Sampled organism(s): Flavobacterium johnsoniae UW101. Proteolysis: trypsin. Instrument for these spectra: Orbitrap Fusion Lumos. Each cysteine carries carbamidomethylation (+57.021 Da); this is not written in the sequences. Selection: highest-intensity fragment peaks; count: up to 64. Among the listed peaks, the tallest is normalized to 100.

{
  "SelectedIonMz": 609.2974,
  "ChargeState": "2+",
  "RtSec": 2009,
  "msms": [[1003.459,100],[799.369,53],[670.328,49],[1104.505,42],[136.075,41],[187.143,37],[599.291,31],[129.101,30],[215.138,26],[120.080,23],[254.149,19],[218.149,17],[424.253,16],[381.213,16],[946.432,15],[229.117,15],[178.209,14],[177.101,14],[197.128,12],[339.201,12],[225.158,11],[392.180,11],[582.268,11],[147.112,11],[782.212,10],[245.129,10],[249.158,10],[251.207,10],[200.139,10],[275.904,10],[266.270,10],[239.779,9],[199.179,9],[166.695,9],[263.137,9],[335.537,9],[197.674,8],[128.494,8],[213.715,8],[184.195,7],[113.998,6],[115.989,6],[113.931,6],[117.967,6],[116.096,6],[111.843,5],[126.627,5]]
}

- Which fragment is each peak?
  599.291	y5
670.328	y6
799.369	y7
946.432	y8
1003.459	y9
1104.505	y10
215.138	b2
582.268	y5-NH3
197.128	b2-H2O
254.149	b3-H2O
187.143	a2
120.080	Imm-F
136.075	Imm-Y

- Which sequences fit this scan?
  ITGFEAGYGFR, probability 0.99

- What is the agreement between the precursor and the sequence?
  The m/z should be 609.3011 in theory, so the error is -6.1 ppm.

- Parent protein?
  SusC-like TonB-dependent receptor (Fjoh_0736, A5FLZ8), residues 679 to 689.

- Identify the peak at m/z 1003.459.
  At m/z 1003.459: y9, corresponding to the last 9 residues (GFEAGYGFR), charge 1+.

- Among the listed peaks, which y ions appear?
  y5, y6, y7, y8, y9 and y10.